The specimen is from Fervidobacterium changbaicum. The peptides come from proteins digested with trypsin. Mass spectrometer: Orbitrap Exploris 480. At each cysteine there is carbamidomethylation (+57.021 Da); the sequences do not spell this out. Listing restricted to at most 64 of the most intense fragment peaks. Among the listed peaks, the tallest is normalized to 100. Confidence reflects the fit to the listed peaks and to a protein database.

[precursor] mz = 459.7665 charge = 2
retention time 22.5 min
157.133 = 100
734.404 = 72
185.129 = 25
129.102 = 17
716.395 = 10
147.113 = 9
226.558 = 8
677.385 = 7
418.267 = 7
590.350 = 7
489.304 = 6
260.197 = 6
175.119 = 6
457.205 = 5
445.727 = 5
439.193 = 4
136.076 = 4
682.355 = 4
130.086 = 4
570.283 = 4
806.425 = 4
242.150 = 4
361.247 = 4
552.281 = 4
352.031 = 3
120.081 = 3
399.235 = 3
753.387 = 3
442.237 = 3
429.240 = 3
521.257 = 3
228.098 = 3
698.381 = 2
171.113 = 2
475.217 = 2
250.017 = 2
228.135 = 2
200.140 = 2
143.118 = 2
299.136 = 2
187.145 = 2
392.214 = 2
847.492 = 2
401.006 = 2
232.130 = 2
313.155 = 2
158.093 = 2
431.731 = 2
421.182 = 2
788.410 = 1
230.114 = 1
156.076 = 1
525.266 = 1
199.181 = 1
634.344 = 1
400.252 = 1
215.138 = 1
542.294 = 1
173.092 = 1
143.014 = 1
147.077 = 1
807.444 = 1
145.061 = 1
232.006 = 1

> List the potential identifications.
ALGSTAGTIK 99%

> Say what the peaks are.
129.102 y1-H2O+ | 130.086 y1-NH3+ | 143.118 int. LG-CO | 145.061 int. GS | 147.113 y1+ | 157.133 a2+ | 171.113 int. LG | 173.092 int. TA | 185.129 b2+ | 187.145 int. TI-CO | 215.138 int. TI | 230.114 int. TAG | 242.150 b3+ | 260.197 y2+ | 361.247 y3+ | 400.252 y4-H2O+ | 418.267 y4+ | 489.304 y5+ | 590.350 y6+ | 677.385 y7+ | 716.395 y8-H2O+ | 734.404 y8+ | 847.492 y9+

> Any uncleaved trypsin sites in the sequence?
Zero.

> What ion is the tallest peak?
The signal at m/z 157.133 corresponds to a2+, namely the first 2 residues (AL), charge 1+, minus CO.

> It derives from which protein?
Pyruvate synthase subunit PorA (porA, A0ABX5QS07), residues 268 to 277.